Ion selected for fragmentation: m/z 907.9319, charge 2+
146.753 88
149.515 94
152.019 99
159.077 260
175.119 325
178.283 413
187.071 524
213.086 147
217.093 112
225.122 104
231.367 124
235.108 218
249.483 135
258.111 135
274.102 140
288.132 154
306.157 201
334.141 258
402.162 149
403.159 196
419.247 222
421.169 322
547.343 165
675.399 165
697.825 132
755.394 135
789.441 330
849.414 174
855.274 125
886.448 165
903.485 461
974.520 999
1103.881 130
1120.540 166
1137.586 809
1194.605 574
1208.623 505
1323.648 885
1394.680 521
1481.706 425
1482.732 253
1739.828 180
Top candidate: GEFSADAYANNQKIMR (99%)
Mass error: +4.1 ppm | Share of listed intensity explained: 72% | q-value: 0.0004 | Neutral mass: 1813.849 Da
Annotation:
m/z 974.520: y8
m/z 1323.648: y11
m/z 1137.586: y9
m/z 187.071: b2
m/z 1394.680: y12
m/z 1208.623: y10
m/z 903.485: y7
m/z 1481.706: y13
m/z 789.441: y6
m/z 175.119: y1
m/z 421.169: b4
m/z 159.077: a2
m/z 334.141: b3
m/z 419.247: y3
m/z 235.108: int(FS)
m/z 306.157: y2
m/z 403.159: b4-H2O
m/z 1739.828: y15-H2O
m/z 547.343: y4
m/z 886.448: y7-NH3
m/z 675.399: y5
m/z 274.102: int(SAD)
m/z 258.111: int(ADA)

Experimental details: Protease for the digest: trypsin. For these measurements the instrument was Orbitrap Fusion Lumos.